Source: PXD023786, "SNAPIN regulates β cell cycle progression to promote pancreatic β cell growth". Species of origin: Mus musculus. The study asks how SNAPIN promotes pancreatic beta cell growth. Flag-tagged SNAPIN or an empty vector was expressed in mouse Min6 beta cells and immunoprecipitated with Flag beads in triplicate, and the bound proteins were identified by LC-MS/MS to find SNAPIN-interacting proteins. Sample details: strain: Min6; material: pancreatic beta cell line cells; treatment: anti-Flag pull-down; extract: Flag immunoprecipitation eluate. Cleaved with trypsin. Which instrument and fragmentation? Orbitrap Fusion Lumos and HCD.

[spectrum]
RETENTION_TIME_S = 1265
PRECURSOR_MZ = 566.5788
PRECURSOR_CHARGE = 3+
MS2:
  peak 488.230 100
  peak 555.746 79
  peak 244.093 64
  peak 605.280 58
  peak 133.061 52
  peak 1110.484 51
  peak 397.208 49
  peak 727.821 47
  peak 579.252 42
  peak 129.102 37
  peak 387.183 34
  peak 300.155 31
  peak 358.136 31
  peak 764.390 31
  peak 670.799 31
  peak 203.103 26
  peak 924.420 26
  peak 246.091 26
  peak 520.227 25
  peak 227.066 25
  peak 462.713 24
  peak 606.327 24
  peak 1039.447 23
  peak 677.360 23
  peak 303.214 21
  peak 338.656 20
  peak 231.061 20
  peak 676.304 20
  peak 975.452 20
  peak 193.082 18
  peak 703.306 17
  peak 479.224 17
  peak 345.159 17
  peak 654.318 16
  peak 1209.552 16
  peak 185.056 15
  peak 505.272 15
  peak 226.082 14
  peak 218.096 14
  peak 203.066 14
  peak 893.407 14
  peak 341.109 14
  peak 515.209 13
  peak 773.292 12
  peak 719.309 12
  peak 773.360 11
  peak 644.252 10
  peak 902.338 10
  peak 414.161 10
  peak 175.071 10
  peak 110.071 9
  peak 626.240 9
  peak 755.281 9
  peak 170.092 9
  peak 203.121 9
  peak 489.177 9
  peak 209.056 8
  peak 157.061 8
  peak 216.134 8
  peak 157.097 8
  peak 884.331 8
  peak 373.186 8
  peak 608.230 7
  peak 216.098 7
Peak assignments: y(2) = 303.214; y(4) = 505.272; y(6) = 677.360; y(7) = 764.390; y(8) = 924.420; y(8)++ = 462.713; y(9) = 1039.447; y(9)++ = 520.227; y(10) = 1110.484; y(10)++ = 555.746; y(11) = 1209.552; y(11)++ = 605.280; y(12)++ = 670.799; y(13)++ = 727.821; b(2) = 244.093; b(3) = 358.136; b(4) = 489.177; y(1)-H2O = 129.102; y(13)-NH3++ = 719.309; b(2)-H2O = 226.082; b(2)-NH3 = 227.066; b(3)-NH3 = 341.109; a(2) = 216.098; int. SD-CO = 175.071; int. SD-H2O = 185.056; int. SD = 203.066; int. NM-CO = 218.096; int. NM = 246.091; int. NMV = 345.159
Best candidate: DQNMVADC[Carbamidomethyl]SATSDRK - firm
Chemical formula: C64H108N22O28S2
Monoisotopic mass: 1696.7145 Da
Share of listed intensity explained: 53%
Backbone bonds with an ion: 10 of 14
Order not fixed by the main ion series: D1-Q2, A10-T11, S12-D13, R14-K15